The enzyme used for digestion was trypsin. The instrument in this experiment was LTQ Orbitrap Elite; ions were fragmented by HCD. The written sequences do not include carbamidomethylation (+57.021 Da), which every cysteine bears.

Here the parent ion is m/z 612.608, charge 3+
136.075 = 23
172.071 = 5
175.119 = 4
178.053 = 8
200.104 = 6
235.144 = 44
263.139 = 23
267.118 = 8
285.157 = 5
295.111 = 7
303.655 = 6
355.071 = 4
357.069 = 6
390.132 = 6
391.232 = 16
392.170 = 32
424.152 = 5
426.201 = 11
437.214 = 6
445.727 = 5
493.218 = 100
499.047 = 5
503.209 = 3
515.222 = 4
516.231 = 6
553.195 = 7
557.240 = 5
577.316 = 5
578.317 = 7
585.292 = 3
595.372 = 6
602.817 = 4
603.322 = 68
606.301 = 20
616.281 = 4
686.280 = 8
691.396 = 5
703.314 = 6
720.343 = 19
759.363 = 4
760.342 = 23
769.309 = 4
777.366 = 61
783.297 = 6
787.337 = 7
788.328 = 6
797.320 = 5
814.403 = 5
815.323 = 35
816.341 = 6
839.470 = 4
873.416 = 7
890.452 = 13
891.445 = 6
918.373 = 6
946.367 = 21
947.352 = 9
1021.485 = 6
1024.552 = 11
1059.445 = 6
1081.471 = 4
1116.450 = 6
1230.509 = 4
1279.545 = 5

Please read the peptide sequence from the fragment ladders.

In neutral form, the 3+ precursor at m/z 612.608 has a mass of 1834.802 Da.

The y-ion series, read from the C-terminus, with a start of 19.018 (water plus a proton):
y1 175.119: +156.101 = R
y3 392.170: +217.051 = a gap that may be C(+57.02) + G (this step gives no order)
y4 493.218: +101.048 = T
y5 606.301: +113.083 = L/I
y6 720.343: +114.042 = N
y7 777.366: +57.023 = G
y8 890.452: +113.086 = L/I
y9 1021.485: +131.033 = M
From the end of the y ladder to the whole peptide (MH+): 814.32 = a stretch that the mass alone does not identify

b ladder as read from the N-terminus, with a proton (1.007) as the base:
b2 263.139: +262.132 = a gap that may be V + Y (this step gives no order)
b3 426.201: +163.062 = Y
b4 557.240: +131.039 = M
b5 686.280: +129.040 = E
b6 815.323: +129.043 = E
b7 946.367: +131.044 = M
b8 1059.445: +113.078 = L/I
b10 1230.509: +171.064 = a gap that may be G + N (this step gives no order)

The steps fix {262.132}YMEEMLGNLT{217.051}R, where a mass stands for residues that they leave open. L = Leu or Ile.

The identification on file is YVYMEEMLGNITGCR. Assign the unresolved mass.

262.132: YV, 262.132 by calculation
217.051: GC(+57.02), 217.052 by calculation
The whole peptide comes to 1834.805 Da, against 1834.802 measured.

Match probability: 0.99
Matched peaks: immonium Y 136.075, int GN 172.071, y1 175.119, a2 235.144, b2 263.139, int YM-CO 267.118, int LGN 285.157, int YM 295.111, y5²⁺ 303.655, int MEE 390.132, y3 392.170, int YME 424.152, b3 426.201, y8-NH3²⁺ 437.214, y8²⁺ 445.727, y4 493.218, int YMEE 553.195, b4 557.240, y5 606.301, b5 686.280, y6-NH3 703.314, y6 720.343, y7-H2O 759.363, y7-NH3 760.342, y7 777.366, y13²⁺ 787.337, b6-H2O 797.320, b6 815.323, y8-NH3 873.416, y8 890.452, a7 918.373, b7 946.367, y9 1021.485, b8 1059.445, b10 1230.509